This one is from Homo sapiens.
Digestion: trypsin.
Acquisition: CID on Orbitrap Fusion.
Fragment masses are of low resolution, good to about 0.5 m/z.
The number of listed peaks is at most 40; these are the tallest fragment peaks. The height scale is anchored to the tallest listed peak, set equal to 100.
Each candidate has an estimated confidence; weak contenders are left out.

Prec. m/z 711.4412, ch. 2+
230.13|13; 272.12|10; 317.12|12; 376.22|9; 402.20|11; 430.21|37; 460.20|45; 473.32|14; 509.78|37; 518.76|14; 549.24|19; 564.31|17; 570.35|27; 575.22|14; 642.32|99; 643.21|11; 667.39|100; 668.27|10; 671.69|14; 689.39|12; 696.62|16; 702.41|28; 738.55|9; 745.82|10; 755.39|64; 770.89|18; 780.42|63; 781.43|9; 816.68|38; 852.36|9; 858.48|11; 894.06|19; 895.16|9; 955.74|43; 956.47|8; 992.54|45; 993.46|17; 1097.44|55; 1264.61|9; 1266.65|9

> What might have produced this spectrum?
[TMT6plex]-SLPDLPPPK[TMT6plex] (very high)

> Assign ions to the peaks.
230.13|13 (unknown); 272.12|10 (unknown); 317.12|12 (b1); 376.22|9 (y1); 402.20|11 (a2); 430.21|37 (b2); 460.20|45 (unknown); 473.32|14 (y2); 509.78|37 (unknown); 518.76|14 (unknown); 549.24|19 (unknown); 564.31|17 (unknown); 570.35|27 (y3); 575.22|14 (unknown); 642.32|99 (b4); 643.21|11 (b4 13C); 667.39|100 (y4); 668.27|10 (y4 13C); 671.69|14 (unknown); 689.39|12 (unknown); 696.62|16 (unknown); 702.41|28 (precursor-18(2+)); 738.55|9 (unknown); 745.82|10 (unknown); 755.39|64 (b5); 770.89|18 (unknown); 780.42|63 (y5); 781.43|9 (y5 13C); 816.68|38 (unknown); 852.36|9 (b6); 858.48|11 (unknown); 894.06|19 (unknown); 895.16|9 (unknown); 955.74|43 (unknown); 956.47|8 (unknown); 992.54|45 (y7); 993.46|17 (y7 13C); 1097.44|55 (unknown); 1264.61|9 (unknown); 1266.65|9 (unknown)

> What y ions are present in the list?
y1, y2, y3, y4, y5 and y7.

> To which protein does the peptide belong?
Actin filament-associated protein 1-like 2 (AFAP1L2, Q8N4X5), residues 96 to 104.